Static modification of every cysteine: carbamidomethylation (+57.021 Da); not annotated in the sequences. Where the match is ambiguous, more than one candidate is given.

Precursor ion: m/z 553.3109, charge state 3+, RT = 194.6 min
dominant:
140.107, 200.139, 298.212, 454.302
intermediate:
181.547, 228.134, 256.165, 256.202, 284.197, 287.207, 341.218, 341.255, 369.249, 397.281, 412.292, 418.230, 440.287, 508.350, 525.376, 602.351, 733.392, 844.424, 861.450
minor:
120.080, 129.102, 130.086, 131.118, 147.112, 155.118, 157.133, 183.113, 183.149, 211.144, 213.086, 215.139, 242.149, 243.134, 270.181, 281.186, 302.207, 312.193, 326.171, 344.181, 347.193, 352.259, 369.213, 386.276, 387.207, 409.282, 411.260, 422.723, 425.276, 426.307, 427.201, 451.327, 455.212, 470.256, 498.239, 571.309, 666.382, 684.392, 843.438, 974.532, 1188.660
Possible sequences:
* NILETLLQMK(+56.03)AAEK | 0.90
Modified residues: propionylation on K10 | Mass error: -0.7 ppm | Backbone bonds with an ion: 11 of 13 | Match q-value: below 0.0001 | Species: Homo sapiens | Residues whose order the peaks leave open: N1-I2, A12-E13
Ion assignments:
a2 200.139
b3 341.218
y6 733.392
y7 861.450
y5 602.351
y7-NH3 844.424
y4 418.230
b2 228.134
y8 974.532
int. LET-H2O 326.171
int. LET 344.181
b5 571.309
y3 347.193
y1-H2O 129.102
b6-H2O 666.382
y1 147.112
b4 470.256
y10 1188.660
y7-H2O 843.438
b6 684.392
int. MK(+56.03)A 387.207
y1-NH3 130.086

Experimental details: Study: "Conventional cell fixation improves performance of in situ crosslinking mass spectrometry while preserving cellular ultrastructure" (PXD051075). The study's record names Escherichia coli and Homo sapiens. Sample details: strain: A549; material: cells; treatment: 4% formaldehyde fixation; dose: 1 mM labeling reagent; time: 30 min labeling; medium: Ham's F-12K with 10% FBS. The protein sample was treated with trypsin for digestion. Fragmentation by HCD; spectra measured on Orbitrap Eclipse.